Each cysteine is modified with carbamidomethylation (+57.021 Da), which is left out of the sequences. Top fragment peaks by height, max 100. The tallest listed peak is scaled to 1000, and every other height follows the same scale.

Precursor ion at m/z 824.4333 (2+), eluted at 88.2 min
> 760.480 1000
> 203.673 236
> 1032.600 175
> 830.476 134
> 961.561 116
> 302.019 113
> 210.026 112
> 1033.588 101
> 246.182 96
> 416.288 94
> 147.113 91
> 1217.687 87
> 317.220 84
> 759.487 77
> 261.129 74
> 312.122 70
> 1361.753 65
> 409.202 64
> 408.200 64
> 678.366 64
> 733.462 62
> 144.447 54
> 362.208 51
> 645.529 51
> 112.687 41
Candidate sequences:
  ATNGSGQATSTAELLVK (fairly high, 90%)
Modified residues: none
Monoisotopic mass: 1646.8475 Da
Precursor mass error: +2.7 ppm
Explained intensity: 20%
Bond coverage: 6 of 16
Order not shown by the fragments: A1-N3, G4-S5, G6-Q7, T9-L15
Assigned peaks: 147.113 -> y_1, 246.182 -> y_2, 961.561 -> y_9, 1032.600 -> y_10, 1217.687 -> y_12, 1361.753 -> y_14

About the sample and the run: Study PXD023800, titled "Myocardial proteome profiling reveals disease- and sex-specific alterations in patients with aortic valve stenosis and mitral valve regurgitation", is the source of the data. The sample was sourced from Homo sapiens. Left ventricular myocardial biopsies from patients with aortic valve stenosis, mitral valve regurgitation and healthy donor hearts were profiled by label-free proteomics to find disease- and sex-specific protein changes. Individual samples were measured on an Orbitrap Fusion, and a pooled reference peptide mix from all groups was measured on a Q Exactive HF-X. Experimental condition: run type: pooled QC; method: Q Exactive HF-X, label-free data-dependent acquisition, unfractionated. The proteins had been digested by trypsin. The technique used to fragment the peptides was HCD.